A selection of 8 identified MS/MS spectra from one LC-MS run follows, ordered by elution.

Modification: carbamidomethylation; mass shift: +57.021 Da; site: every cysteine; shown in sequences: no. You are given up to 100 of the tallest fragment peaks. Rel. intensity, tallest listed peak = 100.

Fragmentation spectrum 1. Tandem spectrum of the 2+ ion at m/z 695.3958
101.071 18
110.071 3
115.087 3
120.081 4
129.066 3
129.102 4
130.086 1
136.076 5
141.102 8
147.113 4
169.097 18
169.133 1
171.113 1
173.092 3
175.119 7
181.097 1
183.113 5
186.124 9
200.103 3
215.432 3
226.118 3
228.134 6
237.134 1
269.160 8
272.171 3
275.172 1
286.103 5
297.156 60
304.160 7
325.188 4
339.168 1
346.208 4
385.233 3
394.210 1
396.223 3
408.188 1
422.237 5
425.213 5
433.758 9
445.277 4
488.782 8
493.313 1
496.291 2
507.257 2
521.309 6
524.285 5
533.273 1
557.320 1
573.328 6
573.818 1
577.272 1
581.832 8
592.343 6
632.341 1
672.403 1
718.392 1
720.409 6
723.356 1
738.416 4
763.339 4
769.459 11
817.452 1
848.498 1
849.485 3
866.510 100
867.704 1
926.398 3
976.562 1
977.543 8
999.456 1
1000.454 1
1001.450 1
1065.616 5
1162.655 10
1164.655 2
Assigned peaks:
- 147.113: y1 +K
- 275.172: y2 +Q
- 346.208: y3 +A
- 445.277: y4 +V
- 573.328: y5 +Q
- 672.403: y6 +V
- 769.459: y7 +P
- 385.233: y7^2
- 866.510: y8 +P
- 433.758: y8^2
- 1065.616: y10 +AQ
- 1162.655: y11 +P
- 581.832: y11^2
- 129.066: b2 +GA
- 228.134: b3 +V
- 325.188: b4 +P
- 396.223: b5 +A
- 524.285: b6 +Q
- 718.392: b8 +PP
- 817.452: b9 +V
- 129.102: y1-18
- 130.086: y1-17
- 849.485: y8-17
- 977.543: y9-17
- 507.257: b6-17
- 101.071: a2
- 496.291: a6
- 141.102: PA-28 internal
- 169.097: PA internal
- 171.113: AV internal
- 200.103: AQ internal
- 226.118: QP internal
- 297.156: PAQ internal
- 394.210: PAQP internal
- 422.237: QPPV internal
- 521.309: PPVQV internal
- 592.343: PPVQVA internal
Call: GAVPAQPPVQVAQK
Confidence: 99%

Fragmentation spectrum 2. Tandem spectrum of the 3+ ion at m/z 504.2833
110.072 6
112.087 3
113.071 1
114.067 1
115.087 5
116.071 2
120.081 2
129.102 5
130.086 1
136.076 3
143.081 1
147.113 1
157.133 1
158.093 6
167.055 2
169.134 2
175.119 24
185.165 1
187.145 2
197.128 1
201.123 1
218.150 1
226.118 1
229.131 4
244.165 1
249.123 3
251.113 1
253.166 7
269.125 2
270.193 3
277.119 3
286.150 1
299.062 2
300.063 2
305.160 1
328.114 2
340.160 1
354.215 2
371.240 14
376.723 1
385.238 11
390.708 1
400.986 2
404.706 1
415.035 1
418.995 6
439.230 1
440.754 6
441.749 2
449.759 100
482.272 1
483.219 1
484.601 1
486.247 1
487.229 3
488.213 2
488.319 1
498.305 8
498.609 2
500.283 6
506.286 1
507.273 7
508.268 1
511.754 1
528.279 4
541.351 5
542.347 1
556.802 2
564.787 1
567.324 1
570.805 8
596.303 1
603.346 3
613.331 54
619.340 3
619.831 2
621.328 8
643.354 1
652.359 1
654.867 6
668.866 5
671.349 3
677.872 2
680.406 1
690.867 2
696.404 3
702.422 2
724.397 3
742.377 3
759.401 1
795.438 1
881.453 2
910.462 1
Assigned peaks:
- 175.119: y1 +R
- 371.240: y3 +PV
- 500.283: y4 +E
- 385.238: y6^2 +RI
- 449.759: y7^2 +E
- 507.273: y8^2 +D
- 564.787: y9^2 +D
- 621.328: y10^2 +L
- 270.193: b2 +LR
- 498.305: b4 +LD
- 613.331: b5 +D
- 742.377: b6 +E
- 506.286: b8^2 +RI
- 570.805: b9^2 +E
- 668.866: b11^2 +PV
- 158.093: y1-17
- 354.215: y3-17
- 482.272: y4-18
- 376.723: y6-17^2
- 440.754: y7-18^2
- 690.867: y11-17^2
- 253.166: b2-17
- 596.303: b5-17
- 881.453: b7-17
- 498.609: parent-17^3
- 169.134: PV-28 internal
- 197.128: PV internal
- 286.150: ER internal
- 528.279: ERIE internal
- 112.087: imm. R-17
Call: LRLDDERIEPVR
Confidence: 99%

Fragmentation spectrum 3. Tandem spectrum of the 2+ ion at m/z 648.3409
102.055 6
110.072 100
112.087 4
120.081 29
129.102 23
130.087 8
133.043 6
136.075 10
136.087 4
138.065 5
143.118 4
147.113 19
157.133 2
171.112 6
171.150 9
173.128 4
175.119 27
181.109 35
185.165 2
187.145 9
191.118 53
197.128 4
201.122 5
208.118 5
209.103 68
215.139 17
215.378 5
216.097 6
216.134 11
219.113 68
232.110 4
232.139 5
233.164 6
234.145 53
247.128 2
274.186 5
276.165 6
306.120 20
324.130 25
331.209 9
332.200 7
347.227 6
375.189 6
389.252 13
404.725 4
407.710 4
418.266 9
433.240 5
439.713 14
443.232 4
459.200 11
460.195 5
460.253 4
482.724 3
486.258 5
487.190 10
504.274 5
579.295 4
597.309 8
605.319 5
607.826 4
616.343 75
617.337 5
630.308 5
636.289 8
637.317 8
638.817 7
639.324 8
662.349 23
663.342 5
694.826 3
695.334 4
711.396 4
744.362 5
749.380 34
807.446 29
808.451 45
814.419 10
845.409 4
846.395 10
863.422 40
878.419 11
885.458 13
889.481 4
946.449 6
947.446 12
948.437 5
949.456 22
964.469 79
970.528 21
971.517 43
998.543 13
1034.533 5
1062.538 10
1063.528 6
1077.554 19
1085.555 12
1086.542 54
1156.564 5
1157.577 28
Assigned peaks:
- 147.113: y1 +K
- 234.145: y2 +S
- 347.227: y3 +I
- 418.266: y4 +A
- 636.289: b6
- 749.380: b7 +L
- 375.189: b7^2
- 878.419: b8 +E
- 439.713: b8^2
- 949.456: b9 +A
- 1062.538: b10 +I
- 129.102: y1-18
- 130.087: y1-17
- 216.134: y2-18
- 814.419: b8-64
- 885.458: b9-64
- 998.543: b10-64
- 616.343: parent-64^2
- 102.055: imm. E
- 112.087: imm. R-17
- 120.081: imm. F
Call: RM[+15.9949]GFGALEAISK
Confidence: 99%

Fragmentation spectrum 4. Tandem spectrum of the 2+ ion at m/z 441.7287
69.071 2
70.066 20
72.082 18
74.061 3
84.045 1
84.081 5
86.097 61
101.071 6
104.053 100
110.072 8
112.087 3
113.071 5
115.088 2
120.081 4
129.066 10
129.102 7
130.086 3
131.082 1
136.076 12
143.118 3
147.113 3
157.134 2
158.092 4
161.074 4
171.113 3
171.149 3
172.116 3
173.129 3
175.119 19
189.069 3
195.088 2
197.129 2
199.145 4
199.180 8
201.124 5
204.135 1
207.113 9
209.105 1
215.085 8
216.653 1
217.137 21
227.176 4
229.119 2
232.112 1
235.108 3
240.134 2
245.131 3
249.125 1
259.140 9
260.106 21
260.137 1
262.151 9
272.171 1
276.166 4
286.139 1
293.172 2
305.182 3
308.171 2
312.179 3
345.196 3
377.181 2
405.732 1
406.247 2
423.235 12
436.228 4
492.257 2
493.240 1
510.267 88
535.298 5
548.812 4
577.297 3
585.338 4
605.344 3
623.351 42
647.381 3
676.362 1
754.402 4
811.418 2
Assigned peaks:
- 175.119: y1 +R
- 276.166: y2 +T
- 423.235: y3 +F
- 510.267: y4 +S
- 623.351: y5 +I
- 312.179: y5^2
- 811.418: y7 +GM
- 129.066: b2 +AG
- 260.106: b3 +M
- 158.092: y1-17
- 259.140: y2-17
- 492.257: y4-18
- 493.240: y4-17
- 605.344: y5-18
- 101.071: a2
- 232.112: a3
- 161.074: GM-28 internal
- 173.129: IS-28 internal
- 189.069: GM internal
- 201.124: IS internal
- 207.113: SF-28 internal
- 217.137: MI-28 internal
- 235.108: SF internal
- 245.131: MI internal
- 249.125: FT internal
- 74.061: imm. T
- 86.097: imm. L/I
- 104.053: imm. M
- 112.087: imm. R-17
- 120.081: imm. F
Call: AGMISFTR
Confidence: 99%

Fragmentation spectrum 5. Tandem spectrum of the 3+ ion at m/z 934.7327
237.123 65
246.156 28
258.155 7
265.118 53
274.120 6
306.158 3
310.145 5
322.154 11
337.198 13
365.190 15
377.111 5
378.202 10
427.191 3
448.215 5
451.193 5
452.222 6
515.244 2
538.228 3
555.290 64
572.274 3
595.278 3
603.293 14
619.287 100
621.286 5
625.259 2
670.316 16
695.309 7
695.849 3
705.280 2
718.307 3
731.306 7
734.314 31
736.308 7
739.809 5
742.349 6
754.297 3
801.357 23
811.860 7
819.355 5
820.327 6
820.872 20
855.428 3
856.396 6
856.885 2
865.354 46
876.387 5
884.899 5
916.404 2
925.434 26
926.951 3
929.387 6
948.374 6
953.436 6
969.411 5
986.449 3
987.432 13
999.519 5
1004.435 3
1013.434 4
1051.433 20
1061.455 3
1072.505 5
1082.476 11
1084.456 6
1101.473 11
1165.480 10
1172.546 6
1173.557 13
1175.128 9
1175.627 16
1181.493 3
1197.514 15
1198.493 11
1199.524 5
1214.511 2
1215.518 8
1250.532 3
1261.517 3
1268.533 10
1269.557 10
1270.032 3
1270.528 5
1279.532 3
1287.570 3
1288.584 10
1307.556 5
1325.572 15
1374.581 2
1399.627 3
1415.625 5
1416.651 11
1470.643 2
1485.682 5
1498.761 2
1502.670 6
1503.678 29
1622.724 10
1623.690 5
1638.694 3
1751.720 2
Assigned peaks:
- 322.154: y2 +M[+15.9949]R
- 451.193: y3 +E
- 619.287: y5 +PA
- 310.145: y5^2
- 734.314: y6 +D
- 865.354: y7 +M
- 1051.433: y8 +W
- 1165.480: y9 +N
- 1279.532: y10 +N
- 1269.557: y22^2
- 265.118: b2 +TY
- 378.202: b3 +I
- 538.228: b4 +C
- 625.259: b5 +S
- 754.297: b6 +E
- 953.436: b8 +KA
- 1082.476: b9 +E
- 1197.514: b10 +D
- 1268.533: b11 +A
- 1325.572: b12 +G
- 819.355: b15^2 +PTN
- 1751.720: b16 +N
- 876.387: b16^2
- 969.411: b17^2 +W
- 258.155: y2-64
- 555.290: y5-64
- 670.316: y6-64
- 801.357: y7-64
- 987.432: y8-64
- 1101.473: y9-64
- 1215.518: y10-64
- 1261.517: y10-18
- 1470.643: y13-64
- 736.308: b6-18
- 1250.532: b11-18
- 1307.556: b12-18
- 237.123: a2
- 274.120: IC internal
- 377.111: CSE internal
- 427.191: PTNN internal
Call: TYICSEKAEDAGPTNNWMDPAEM[+15.9949]R
Confidence: 99%
Probable second peptide in the scan: VGAHSQDTSELFFSDAR, 2+, precursor 933.94. Ions: y2 246.156, b4 365.190, y4 448.215, b5 452.222, y5 595.278, b7 695.309, y6 742.349, y13 1502.670

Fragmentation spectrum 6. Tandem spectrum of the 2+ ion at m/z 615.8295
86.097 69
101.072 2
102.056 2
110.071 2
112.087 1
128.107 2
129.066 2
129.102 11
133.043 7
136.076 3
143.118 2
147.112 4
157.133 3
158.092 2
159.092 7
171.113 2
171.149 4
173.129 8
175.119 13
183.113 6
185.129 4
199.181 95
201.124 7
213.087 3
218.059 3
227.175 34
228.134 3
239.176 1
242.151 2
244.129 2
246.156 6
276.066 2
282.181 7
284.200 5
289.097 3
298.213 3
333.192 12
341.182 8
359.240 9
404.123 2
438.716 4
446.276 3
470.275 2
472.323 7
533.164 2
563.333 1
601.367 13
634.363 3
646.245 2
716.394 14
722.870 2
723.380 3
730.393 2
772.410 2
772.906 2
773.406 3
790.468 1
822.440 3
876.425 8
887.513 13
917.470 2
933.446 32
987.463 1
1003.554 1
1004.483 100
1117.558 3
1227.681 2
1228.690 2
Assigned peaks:
- 175.119: y1 +R
- 246.156: y2 +A
- 359.240: y3 +L
- 472.323: y4 +I
- 601.367: y5 +E
- 716.394: y6 +D
- 876.425: y7 +C
- 438.716: y7^2
- 933.446: y8 +G
- 1004.483: y9 +A
- 1117.558: y10 +I
- 227.175: b2 +LI
- 298.213: b3 +A
- 158.092: y1-17
- 987.463: y9-17
- 199.181: a2
- 101.072: AG-28 internal
- 129.066: AG internal
- 157.133: IA-28 internal
- 185.129: IA internal
- 218.059: GC internal
- 242.151: IAG internal
- 276.066: CD internal
- 289.097: AGC internal
- 404.123: AGCD internal
- 86.097: imm. L/I
- 102.056: imm. E
- 112.087: imm. R-17
- 133.043: imm. C(cam)
Call: LIAGCDEILAR
Confidence: 99%
Probable second peptide in the scan: VTVVGCPDKPGVAAAVFR, 3+, precursor 615.00. Ions: b2 201.124, y5 563.333, y6 634.363, y9 887.513, y12 1227.681

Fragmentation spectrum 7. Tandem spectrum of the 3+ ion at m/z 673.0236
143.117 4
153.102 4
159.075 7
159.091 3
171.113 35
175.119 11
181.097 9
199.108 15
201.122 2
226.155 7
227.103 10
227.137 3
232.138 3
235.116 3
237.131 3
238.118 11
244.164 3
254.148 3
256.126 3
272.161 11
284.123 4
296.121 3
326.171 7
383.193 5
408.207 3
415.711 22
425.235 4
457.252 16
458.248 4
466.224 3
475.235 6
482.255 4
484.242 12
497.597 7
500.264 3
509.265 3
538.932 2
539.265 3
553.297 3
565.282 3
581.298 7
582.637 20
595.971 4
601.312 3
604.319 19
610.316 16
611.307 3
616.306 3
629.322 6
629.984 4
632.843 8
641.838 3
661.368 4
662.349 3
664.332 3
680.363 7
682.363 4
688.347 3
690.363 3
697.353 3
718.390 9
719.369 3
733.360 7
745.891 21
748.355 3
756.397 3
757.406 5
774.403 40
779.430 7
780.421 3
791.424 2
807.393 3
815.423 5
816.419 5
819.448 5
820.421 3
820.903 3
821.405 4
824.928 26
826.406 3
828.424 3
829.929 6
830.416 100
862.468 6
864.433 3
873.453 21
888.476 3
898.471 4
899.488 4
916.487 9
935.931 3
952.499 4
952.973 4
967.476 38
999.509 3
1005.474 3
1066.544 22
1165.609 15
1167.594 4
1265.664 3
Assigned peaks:
- 175.119: y1 +R
- 232.138: y2 +G
- 457.252: y4 +PQ
- 604.319: y5 +F
- 733.360: y6 +E
- 830.416: y7 +P
- 415.711: y7^2
- 967.476: y8 +H
- 484.242: y8^2
- 1066.544: y9 +V
- 1165.609: y10 +V
- 632.843: y11^2 +V
- 745.891: y13^2 +PE
- 774.403: y14^2 +G
- 824.928: y15^2 +T
- 873.453: y16^2 +P
- 582.637: y16^3
- 171.113: b2 +LG
- 272.161: b3 +T
- 475.235: y8-18^2
- 816.419: y15-17^2
- 153.102: b2-18
- 254.148: b3-18
- 820.421: b16-18^2
- 143.117: a2
- 244.164: a3
- 159.075: GT internal
- 181.097: TP-18 internal
- 199.108: TP internal
- 227.103: PE internal
- 284.123: GPE internal
- 326.171: PEV internal
- 383.193: GPEV internal
- 661.368: PEVVVH internal
Call: LGTPTGPEVVVHPEFPQGR
Confidence: 99%

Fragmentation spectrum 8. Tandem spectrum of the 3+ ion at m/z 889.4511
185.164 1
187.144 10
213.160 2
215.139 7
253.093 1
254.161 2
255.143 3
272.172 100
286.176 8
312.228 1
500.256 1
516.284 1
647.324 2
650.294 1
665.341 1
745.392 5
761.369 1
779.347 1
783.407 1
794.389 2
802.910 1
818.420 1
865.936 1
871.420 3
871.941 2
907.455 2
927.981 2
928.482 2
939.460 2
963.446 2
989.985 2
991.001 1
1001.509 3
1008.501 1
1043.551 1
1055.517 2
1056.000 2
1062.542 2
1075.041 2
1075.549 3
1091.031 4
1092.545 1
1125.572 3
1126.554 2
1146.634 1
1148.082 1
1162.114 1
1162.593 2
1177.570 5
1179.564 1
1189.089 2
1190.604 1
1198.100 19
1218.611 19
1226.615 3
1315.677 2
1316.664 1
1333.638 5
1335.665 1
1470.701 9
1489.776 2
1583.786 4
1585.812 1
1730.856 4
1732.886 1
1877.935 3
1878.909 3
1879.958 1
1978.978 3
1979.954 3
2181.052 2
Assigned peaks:
- 272.172: y2 +PR
- 1489.776: y12
- 745.392: y12^2
- 802.910: y13^2 +D
- 871.420: y14^2 +H
- 927.981: y15^2 +I
- 1001.509: y16^2 +F
- 1075.041: y17^2 +F
- 1125.572: y18^2 +T
- 1226.615: y20^2 +AM
- 215.139: b2 +TL
- 286.176: b3 +A
- 665.341: b6 +MTF
- 1062.542: b9 +FIH
- 1177.570: b10 +D
- 1198.100: b20^2
- 254.161: y2-18
- 255.143: y2-17
- 500.256: b5-18
- 647.324: b6-18
- 794.389: b7-18
- 928.482: b16-18^2
- 1189.089: b20-18^2
- 187.144: a2
- 253.093: HD internal
- 1075.549: y17^2 iso1
Call: TLAMTFFIHDPITKEQYSRDPR
Confidence: 90%

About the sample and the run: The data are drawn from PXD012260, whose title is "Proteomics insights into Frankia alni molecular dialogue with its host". The sample under study is from Frankia alni ACN14a. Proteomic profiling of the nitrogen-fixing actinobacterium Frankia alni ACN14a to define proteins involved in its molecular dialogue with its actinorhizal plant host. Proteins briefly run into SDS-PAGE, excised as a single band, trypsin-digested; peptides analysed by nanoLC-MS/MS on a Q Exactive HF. Proteolytic enzyme: trypsin.